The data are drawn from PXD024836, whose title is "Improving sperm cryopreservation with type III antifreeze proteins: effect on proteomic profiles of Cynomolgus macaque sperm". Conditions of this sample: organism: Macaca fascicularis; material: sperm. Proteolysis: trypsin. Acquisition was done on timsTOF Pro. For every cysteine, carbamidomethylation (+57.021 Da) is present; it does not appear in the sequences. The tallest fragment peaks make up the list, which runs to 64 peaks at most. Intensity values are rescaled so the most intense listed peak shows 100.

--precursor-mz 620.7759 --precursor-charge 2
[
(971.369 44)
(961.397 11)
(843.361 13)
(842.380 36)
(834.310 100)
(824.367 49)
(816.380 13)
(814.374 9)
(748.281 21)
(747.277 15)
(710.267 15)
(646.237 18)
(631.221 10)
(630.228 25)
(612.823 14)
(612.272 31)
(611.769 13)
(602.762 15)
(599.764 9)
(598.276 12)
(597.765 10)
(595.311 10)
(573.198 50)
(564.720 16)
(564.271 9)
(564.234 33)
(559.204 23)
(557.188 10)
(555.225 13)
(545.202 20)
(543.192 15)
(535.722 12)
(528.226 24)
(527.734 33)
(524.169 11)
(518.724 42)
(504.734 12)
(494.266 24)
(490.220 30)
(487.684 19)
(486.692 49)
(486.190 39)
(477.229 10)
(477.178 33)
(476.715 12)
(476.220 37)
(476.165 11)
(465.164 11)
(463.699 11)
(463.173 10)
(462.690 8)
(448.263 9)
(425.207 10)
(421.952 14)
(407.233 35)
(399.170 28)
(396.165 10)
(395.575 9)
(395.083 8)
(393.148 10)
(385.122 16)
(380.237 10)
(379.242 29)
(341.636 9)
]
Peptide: LGVHSTSCHGW
Reliability: very high
Formula: C53H77N17O16S; Bond coverage: 10 of 10; Observed mass: 1239.537 Da; Peptide ends: one end was not made by the enzyme
Peak assignments: 379.242 = a4, 385.122 = int SCH, 399.170 = y3, 407.233 = b4, 425.207 = int VHST, 477.178 = y8-H2O²⁺, 486.190 = y8²⁺, 490.220 = b9²⁺, 494.266 = b5, 518.724 = b10²⁺, 535.722 = y9²⁺, 555.225 = y10-H2O²⁺, 559.204 = y4, 564.234 = y10²⁺, 595.311 = b6, 611.769 = precursor-H2O²⁺, 612.272 = precursor-NH3²⁺, 646.237 = y5, 747.277 = y6, 814.374 = a8, 824.367 = b8-H2O, 834.310 = y7, 842.380 = b8, 971.369 = y8